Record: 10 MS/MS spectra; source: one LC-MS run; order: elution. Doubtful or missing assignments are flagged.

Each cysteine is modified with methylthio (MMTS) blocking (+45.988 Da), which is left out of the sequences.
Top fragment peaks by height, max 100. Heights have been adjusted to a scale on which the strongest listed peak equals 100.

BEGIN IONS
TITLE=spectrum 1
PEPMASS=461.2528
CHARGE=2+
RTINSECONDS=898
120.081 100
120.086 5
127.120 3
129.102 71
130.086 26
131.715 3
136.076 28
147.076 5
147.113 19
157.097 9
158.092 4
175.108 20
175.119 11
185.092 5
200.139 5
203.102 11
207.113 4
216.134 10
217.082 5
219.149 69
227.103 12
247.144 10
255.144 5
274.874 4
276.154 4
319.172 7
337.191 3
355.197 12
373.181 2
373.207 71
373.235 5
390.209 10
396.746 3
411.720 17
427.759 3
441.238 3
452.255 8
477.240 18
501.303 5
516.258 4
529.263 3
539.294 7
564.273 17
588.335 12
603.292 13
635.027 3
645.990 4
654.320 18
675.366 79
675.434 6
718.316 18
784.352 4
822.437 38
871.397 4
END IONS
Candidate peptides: {"VFSSKPEK": "99%"}
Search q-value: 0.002
Assignments: 120.081 [imm F], 129.102 [y1-18], 130.086 [y1-17], 147.113 [y1], 216.134 [int SK], 219.149 [a2], 227.103 [int PE], 247.144 [b2], 276.154 [y2], 355.197 [y3-18], 373.207 [y3], 411.720 [y7^2], 501.303 [y4], 588.335 [y5], 675.366 [y6], 822.437 [y7]
Looks chimeric with: AKPSQSGYSSASGR/3 at m/z 461.56, with 175.119 [y1], 200.139 [b2], 319.172 [y3], 390.209 [y4], 477.240 [y5], 564.273 [y6], 784.352 [y8]

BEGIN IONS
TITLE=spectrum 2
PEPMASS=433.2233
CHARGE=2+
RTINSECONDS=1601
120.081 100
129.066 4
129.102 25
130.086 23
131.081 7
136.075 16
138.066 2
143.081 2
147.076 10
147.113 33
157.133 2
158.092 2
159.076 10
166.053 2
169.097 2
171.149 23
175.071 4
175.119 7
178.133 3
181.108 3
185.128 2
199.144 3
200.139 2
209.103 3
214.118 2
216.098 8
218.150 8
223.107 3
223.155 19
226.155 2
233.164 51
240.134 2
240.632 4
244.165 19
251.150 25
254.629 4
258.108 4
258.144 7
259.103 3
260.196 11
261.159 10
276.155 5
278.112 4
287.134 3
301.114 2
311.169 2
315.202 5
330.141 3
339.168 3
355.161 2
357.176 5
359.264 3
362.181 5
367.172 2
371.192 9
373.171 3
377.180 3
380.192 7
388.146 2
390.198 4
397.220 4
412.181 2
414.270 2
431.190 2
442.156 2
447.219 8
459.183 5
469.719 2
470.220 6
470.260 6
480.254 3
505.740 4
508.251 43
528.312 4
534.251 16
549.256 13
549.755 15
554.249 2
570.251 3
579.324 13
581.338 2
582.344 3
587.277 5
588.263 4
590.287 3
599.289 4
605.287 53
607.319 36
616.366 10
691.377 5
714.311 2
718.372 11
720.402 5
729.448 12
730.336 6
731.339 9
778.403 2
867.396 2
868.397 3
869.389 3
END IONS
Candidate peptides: {"FLASGNEK": "98%"}
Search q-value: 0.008
Assignments: 120.081 [imm F], 129.102 [y1-18], 130.086 [y1-17], 147.113 [y1], 216.098 [int ASG], 233.164 [a2], 258.144 [y2-18], 259.103 [int SGN], 261.159 [b2], 276.155 [y2], 301.114 [int GNE], 330.141 [int ASGN], 373.171 [y3-17], 388.146 [int SGNE], 390.198 [y3], 447.219 [y4], 534.251 [y5], 587.277 [y6-18], 588.263 [y6-17], 590.287 [b6], 605.287 [y6], 718.372 [y7]
Looks chimeric with: HLEQVIK/2 at m/z 433.76, with 251.150 [b2], 260.196 [y2], 359.264 [y3], 380.192 [b3], 508.251 [b4], 607.319 [b5], 616.366 [y5], 720.402 [b6], 729.448 [y6]

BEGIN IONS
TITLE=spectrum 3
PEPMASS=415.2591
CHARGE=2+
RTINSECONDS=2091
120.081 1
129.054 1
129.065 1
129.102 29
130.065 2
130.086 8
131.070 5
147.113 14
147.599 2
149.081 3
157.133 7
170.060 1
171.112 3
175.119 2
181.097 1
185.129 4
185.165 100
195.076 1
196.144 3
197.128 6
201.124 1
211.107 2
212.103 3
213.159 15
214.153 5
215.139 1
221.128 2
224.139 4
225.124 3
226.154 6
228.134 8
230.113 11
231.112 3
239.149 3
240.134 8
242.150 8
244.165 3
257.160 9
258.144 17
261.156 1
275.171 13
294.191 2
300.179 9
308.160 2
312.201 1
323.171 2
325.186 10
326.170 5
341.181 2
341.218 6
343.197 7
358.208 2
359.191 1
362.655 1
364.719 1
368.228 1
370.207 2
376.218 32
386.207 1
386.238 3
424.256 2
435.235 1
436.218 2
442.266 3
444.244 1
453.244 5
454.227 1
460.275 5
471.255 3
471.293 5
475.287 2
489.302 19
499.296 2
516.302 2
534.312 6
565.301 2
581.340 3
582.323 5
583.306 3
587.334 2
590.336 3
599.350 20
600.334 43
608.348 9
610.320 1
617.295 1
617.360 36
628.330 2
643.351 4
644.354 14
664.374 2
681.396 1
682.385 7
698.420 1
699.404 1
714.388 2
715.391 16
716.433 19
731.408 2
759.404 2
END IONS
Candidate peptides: {"IVQTLQK": "95%"}
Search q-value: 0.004
Assignments: 129.102 [y1-18], 130.086 [y1-17], 147.113 [y1], 185.165 [a2], 197.128 [int TL-18], 212.103 [int QT-18], 213.159 [b2], 214.153 [int LQ-28], 215.139 [int TL], 228.134 [int VQ], 230.113 [int QT], 242.150 [int LQ], 257.160 [y2-18], 258.144 [y2-17], 275.171 [y2], 300.179 [y5-18^2], 325.186 [int QTL-18], 341.218 [b3], 343.197 [int QTL], 424.256 [b4-18], 442.266 [b4], 471.255 [int QTLQ], 471.293 [y4-18], 489.302 [y4], 599.350 [y5-18], 600.334 [y5-17], 617.360 [y5], 698.420 [y6-18], 699.404 [y6-17], 716.433 [y6]

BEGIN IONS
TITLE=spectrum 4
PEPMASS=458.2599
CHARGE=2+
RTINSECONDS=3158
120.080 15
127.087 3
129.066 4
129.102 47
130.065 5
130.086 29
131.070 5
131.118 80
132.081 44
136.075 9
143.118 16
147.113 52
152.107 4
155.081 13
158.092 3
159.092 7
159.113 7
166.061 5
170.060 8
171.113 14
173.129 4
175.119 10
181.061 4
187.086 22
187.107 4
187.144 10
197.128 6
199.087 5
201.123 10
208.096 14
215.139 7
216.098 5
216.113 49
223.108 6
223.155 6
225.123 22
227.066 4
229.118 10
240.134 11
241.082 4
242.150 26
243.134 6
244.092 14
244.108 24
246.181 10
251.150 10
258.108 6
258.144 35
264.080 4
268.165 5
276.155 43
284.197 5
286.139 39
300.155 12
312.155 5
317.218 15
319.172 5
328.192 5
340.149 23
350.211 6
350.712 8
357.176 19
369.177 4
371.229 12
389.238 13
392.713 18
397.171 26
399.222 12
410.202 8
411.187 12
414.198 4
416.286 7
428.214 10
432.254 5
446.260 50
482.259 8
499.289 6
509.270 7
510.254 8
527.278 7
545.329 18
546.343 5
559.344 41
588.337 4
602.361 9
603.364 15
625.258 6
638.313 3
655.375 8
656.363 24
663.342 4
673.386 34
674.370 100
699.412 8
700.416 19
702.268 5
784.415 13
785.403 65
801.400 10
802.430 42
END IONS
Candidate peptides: {"LQDLGLEK": "98%"}
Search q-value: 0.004
Assignments: 129.102 [y1-18], 130.086 [y1-17], 143.118 [int LG-28], 147.113 [y1], 171.113 [int LG], 201.123 [int DL-28], 215.139 [int LE-28], 216.098 [int QD-28], 225.123 [b2-17], 229.118 [int DL], 242.150 [b2], 243.134 [int LE], 244.092 [int QD], 258.144 [y2-18], 276.155 [y2], 284.197 [int LGL], 286.139 [int DLG], 300.155 [int GLE], 340.149 [b3-17], 357.176 [b3], 371.229 [y3-18], 389.238 [y3], 392.713 [y7-18^2], 399.222 [int DLGL], 414.198 [int QDLG], 446.260 [y4], 499.289 [a5], 509.270 [b5-18], 510.254 [b5-17], 527.278 [b5], 559.344 [y5], 656.363 [y6-18], 674.370 [y6], 784.415 [y7-18], 785.403 [y7-17], 802.430 [y7]

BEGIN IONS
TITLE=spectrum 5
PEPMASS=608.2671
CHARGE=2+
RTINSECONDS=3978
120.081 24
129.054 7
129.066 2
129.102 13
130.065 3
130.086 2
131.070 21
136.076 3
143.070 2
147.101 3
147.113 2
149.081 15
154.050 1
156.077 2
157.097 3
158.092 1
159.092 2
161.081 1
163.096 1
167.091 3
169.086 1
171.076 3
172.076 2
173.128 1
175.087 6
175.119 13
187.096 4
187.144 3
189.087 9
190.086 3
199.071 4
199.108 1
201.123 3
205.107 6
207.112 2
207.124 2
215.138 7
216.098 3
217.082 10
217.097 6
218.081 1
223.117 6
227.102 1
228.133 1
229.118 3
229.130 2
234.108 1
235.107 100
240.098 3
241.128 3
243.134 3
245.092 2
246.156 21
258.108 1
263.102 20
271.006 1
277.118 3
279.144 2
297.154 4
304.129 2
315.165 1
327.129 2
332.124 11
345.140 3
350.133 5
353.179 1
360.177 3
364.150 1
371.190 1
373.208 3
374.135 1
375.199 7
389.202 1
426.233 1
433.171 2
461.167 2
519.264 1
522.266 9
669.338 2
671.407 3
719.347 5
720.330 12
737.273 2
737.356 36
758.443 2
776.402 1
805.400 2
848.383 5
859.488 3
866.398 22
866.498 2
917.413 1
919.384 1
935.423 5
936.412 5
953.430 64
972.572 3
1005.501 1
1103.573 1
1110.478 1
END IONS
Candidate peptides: {"DFSEQSFEAR": "99%"}
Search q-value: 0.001
Assignments: 120.081 [imm F], 158.092 [y1-17], 175.119 [y1], 189.087 [int SE-28], 199.071 [int SE-18], 216.098 [int QS], 217.082 [int SE], 229.130 [y2-17], 235.107 [a2], 240.098 [int EQ-18], 245.092 [b2-18], 246.156 [y2], 258.108 [int EQ], 263.102 [b2], 277.118 [int FE], 327.129 [int SEQ-18], 332.124 [b3-18], 345.140 [int SEQ], 350.133 [b3], 360.177 [y6-18^2], 364.150 [int FSE], 375.199 [y3], 461.167 [b4-18], 522.266 [y4], 719.347 [y6-18], 720.330 [y6-17], 737.356 [y6], 848.383 [y7-18], 866.398 [y7], 935.423 [y8-18], 936.412 [y8-17], 953.430 [y8]

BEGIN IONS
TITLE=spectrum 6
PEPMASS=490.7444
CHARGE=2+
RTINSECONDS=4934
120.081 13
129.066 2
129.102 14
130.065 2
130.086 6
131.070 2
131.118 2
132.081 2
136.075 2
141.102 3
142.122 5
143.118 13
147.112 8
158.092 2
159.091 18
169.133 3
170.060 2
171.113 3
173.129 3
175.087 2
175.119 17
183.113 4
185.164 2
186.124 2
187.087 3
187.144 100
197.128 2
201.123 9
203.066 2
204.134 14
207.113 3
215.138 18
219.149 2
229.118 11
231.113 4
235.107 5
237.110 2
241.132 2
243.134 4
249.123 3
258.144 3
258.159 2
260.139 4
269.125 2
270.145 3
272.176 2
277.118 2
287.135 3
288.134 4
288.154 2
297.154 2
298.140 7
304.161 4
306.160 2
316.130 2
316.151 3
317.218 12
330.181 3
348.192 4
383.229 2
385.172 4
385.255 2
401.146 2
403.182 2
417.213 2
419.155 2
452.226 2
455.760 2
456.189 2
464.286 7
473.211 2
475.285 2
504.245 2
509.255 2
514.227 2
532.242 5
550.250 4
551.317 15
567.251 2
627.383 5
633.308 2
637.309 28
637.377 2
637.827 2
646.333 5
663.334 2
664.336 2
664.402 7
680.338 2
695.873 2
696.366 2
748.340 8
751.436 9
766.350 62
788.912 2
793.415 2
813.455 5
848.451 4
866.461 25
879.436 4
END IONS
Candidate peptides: {"TLEFWER": "75%"}
Assignments: 120.081 [imm F], 158.092 [y1-17], 159.091 [imm W], 175.119 [y1], 187.144 [a2], 197.128 [b2-18], 215.138 [b2], 243.134 [int LE], 249.123 [int EF-28], 277.118 [int EF], 287.135 [y2-17], 288.134 [int WE-28], 304.161 [y2], 316.130 [int WE], 473.211 [y3-17], 637.309 [y4], 748.340 [y5-18], 766.350 [y5], 879.436 [y6]

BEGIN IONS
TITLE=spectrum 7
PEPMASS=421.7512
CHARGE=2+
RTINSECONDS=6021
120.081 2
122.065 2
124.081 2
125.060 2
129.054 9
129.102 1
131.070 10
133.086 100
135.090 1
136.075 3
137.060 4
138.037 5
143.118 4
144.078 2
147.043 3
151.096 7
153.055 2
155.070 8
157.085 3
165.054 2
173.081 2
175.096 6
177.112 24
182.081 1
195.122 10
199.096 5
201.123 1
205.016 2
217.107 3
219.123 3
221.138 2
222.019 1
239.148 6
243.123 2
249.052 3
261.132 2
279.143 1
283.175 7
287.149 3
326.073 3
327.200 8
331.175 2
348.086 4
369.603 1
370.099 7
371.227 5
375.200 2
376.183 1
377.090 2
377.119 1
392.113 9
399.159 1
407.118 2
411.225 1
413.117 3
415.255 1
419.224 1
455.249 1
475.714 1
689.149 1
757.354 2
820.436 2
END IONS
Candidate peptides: no confident match

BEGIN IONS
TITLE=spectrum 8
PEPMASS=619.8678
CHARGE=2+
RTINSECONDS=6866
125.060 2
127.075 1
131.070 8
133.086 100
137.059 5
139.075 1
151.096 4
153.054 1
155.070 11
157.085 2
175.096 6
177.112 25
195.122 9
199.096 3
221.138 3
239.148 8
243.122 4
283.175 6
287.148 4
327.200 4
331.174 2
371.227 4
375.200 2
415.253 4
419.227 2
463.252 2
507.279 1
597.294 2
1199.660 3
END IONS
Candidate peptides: no confident match

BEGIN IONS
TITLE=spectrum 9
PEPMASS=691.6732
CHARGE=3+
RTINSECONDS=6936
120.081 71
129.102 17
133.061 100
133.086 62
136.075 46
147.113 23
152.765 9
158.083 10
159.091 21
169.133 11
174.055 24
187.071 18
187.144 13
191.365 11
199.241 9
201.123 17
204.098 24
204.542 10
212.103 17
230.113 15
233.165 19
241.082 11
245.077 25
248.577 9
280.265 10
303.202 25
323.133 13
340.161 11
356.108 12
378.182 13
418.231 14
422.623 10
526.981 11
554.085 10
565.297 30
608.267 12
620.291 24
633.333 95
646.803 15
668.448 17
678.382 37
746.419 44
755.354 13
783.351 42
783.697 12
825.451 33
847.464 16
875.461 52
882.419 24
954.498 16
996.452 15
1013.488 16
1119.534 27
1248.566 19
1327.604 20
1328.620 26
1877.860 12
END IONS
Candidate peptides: {"RFITDLEEDEFLFDGVK": "99%"}
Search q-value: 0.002
Assignments: 120.081 [imm F], 129.102 [y1-18], 147.113 [y1], 303.202 [y3], 418.231 [y4], 565.297 [y5], 633.333 [b5], 678.382 [y6], 746.419 [b6], 825.451 [y7], 847.464 [a7], 875.461 [b7], 954.498 [y8], 1119.534 [b9], 1248.566 [b10], 1327.604 [y11]

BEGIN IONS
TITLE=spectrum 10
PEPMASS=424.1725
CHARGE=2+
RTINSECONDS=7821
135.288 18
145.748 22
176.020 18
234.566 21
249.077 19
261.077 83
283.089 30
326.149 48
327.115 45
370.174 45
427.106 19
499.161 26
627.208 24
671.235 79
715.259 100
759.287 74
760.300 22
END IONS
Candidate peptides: unassigned

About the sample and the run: Source species: Marchantia polymorpha. Digestion was done with trypsin. Spectra were recorded on Orbitrap Exploris 480 using HCD fragmentation.